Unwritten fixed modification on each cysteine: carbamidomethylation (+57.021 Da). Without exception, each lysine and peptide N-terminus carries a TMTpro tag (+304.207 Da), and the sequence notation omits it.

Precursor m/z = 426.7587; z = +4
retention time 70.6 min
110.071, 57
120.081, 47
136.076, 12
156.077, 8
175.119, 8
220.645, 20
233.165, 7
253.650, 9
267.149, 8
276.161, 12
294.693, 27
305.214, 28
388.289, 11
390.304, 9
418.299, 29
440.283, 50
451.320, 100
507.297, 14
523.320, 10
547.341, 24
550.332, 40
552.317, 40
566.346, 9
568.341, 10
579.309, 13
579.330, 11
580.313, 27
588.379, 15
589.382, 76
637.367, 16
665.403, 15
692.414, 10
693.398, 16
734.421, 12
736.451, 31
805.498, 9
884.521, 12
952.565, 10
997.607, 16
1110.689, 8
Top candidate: QYLLFFHK - 0.90
Modified residues: only the fixed ones | Mass error: +0.1 ppm | Bonds covered: 2 of 7 | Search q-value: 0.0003 | Protein: Calcium uniporter protein (Mcu, A6K3V1) | Position in protein: 297-304 | Order taken from the database: Q1-F6
Fragment annotation:
451.320,y1
110.071,Imm-H
120.081,Imm-F
305.214,tag ion
294.693,y2^2+
588.379,y2
579.309,b2-NH3
136.076,Imm-Y
952.565,b5-NH3
568.341,a2

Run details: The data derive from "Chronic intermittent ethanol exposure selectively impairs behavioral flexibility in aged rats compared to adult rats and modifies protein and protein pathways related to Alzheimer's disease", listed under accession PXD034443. Taxon: Rattus norvegicus. The sample: material: hippocampus; time: young adult (8 weeks old at start); tmt mix: ethanol gavage and water gavage rats; fraction: 3. The enzyme used for digestion was trypsin. Data acquired on Q Exactive HF.